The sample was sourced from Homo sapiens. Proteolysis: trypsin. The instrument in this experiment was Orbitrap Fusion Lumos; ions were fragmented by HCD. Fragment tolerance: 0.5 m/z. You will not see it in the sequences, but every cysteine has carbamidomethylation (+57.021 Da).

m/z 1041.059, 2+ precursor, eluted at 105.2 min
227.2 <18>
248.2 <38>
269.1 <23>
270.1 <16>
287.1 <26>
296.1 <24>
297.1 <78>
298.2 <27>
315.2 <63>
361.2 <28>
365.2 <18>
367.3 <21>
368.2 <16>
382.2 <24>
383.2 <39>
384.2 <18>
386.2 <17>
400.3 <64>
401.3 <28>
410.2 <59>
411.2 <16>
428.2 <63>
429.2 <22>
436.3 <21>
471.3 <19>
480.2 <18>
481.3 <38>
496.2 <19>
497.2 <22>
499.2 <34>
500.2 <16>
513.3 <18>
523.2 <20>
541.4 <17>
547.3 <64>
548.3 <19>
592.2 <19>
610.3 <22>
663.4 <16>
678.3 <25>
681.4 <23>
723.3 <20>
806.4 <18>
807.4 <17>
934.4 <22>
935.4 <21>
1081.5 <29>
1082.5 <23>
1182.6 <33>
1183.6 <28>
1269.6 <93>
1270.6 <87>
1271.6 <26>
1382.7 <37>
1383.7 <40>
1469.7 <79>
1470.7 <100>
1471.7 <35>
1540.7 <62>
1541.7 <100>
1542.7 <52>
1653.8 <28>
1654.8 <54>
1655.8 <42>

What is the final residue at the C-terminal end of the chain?
K = lysine.

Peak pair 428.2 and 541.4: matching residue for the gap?
gap=113.2; residue=leucine or isoleucine (L/I); residue mass=113.1

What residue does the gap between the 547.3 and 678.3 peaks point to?
For a gap of 131.0, the match is methionine (M), with residue mass 131.0.

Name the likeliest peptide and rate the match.
#1 IGGSILASLSTFQQMWITK: confident, 99%

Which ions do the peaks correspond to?
248.2 y2
287.1 a4
297.1 b4-18
315.2 b4
361.2 y3
410.2 b5-18
411.2 b5-18+i
428.2 b5
429.2 b5+i
513.3 a6
523.2 b6-18
541.4 b6
547.3 y4
548.3 y4+i
592.2 y9^2
678.3 y5
681.4 b8-18
806.4 y6
934.4 y7
1081.5 y8
1082.5 y8+i
1182.6 y9
1183.6 y9+i
1269.6 y10
1270.6 y10+i
1382.7 y11
1383.7 y11+i
1469.7 y12
1540.7 y13
1653.8 y14